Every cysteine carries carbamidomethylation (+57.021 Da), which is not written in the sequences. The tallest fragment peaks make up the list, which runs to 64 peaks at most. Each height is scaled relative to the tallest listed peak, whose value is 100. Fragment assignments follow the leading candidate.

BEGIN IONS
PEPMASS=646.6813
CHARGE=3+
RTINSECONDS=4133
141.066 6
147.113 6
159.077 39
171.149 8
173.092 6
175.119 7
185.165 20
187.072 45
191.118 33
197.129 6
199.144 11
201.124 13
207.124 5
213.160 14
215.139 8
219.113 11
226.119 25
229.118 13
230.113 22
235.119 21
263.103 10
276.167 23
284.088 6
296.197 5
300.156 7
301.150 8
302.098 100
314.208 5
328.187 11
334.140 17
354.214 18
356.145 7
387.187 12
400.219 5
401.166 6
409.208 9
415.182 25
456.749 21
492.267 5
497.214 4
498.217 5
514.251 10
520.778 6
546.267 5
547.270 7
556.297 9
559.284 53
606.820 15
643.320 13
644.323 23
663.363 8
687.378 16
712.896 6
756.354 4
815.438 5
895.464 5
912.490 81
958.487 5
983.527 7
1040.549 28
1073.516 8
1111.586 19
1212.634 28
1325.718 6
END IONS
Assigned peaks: y1 +R 175.119, y2 +T 276.167, y5 +PGE 559.284, y6 +K 687.378, y7 +Q 815.438, y8 +P 912.490, y8^2 456.749, y9 +A 983.527, y9^2 492.267, y10 +G 1040.549, y10^2 520.778, y11 +A 1111.586, y11^2 556.297, y12 +T 1212.634, y12^2 606.820, y13 +I 1325.718, y13^2 663.363, y14^2 +V 712.896, b2 +DA 187.072, b3 +D 302.098, b4 +L 415.182, b5 +V 514.251, y8-NH3 895.464, b3-H2O 284.088, a2 159.077, a4 387.187, int VV-CO 171.149, int TA 173.092, int LV-CO 185.165, int IT-H2O 197.129, int VV 199.144, int DL-CO 201.124, int LV 213.160, int IT 215.139, int PQ 226.119, int DL 229.118, int TAG 230.113, int VIT-H2O 296.197, int ADL 300.156, int TAGA 301.150, int VIT 314.208, int DLV 328.187, int PQK 354.214
Putative peptide: DADLVVITAGAPQKPGETR
Confidence in the match: 99%
Competing matches: none close
Mods: none
Mass error: +0.1 ppm
From protein: L-lactate dehydrogenase 2 (ldh2, P65258)
Residues: 73-91
Species: Staphylococcus aureus
Observed mass: 1937.022 Da
Residues the ladder does not order: D1-A2, P15-E17

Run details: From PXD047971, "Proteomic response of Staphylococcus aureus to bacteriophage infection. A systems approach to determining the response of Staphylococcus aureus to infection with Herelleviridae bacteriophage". The sample under study is from Staphylococcus aureus. Cells were lysed with lysostaphin and deoxycholate, reduced with TCEP, alkylated with chloroacetamide, precipitated with chloroform-methanol, digested with trypsin and desalted on C18. Analysis was by nanoLC reversed-phase C18 on a Q Exactive HF-X with nano-ESI. Conditions of this sample: strain: SA191REV (sequence type 239); material: cells; medium: LB. Protease for the digest: trypsin.